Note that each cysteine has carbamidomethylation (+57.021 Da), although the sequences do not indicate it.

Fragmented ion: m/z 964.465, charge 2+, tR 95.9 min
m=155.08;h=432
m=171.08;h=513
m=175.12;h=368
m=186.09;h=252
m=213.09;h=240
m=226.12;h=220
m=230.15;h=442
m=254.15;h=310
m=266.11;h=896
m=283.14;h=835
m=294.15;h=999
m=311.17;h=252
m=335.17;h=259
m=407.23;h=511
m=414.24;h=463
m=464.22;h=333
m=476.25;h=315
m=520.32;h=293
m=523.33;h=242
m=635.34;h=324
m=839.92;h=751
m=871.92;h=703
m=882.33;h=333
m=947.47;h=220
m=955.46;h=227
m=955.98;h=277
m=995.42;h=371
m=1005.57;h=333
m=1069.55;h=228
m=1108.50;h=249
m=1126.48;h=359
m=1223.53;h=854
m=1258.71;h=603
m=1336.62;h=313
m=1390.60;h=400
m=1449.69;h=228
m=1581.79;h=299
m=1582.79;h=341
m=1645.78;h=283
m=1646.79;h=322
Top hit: QGPPGPDECEILDIIM(+15.99)K (90%)
Modified residues: oxidation on M16 | Elemental formula: C82H134N20O29S2 | Backbone bonds with an ion: 6 of 16 | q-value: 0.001 | From protein: Collagen alpha-1(VI) chain (COL6A1, P12109) | Position in protein: 586-602 | Protein's organism: Homo sapiens | Observed mass: 1926.915 Da
Fragment assignments:
  186.09 b2
  230.15 y2-CH4SO
  266.11 b3-NH3
  283.14 b3
  294.15 y2
  407.23 y3
  464.22 int PPGPD
  520.32 y4
  635.34 y5
  839.92 y15-CH4SO 2+
  871.92 y15 2+
  955.46 parent-H2O 2+
  1390.60 b13-H2O
  1581.79 y14-CH4SO
  1582.79 y14-CH4SO 13C
  1645.78 y14
  1646.79 y14 13C

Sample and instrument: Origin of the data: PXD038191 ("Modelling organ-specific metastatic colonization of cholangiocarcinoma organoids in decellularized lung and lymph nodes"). Sample: Homo sapiens. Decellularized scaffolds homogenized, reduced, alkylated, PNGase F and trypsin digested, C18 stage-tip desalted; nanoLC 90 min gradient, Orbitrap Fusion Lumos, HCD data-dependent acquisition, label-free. Recorded for this sample: material: decellularized lung tissue. Protein digestion was performed with trypsin. Tandem mass spectra were obtained on Orbitrap Fusion Lumos by means of HCD fragmentation.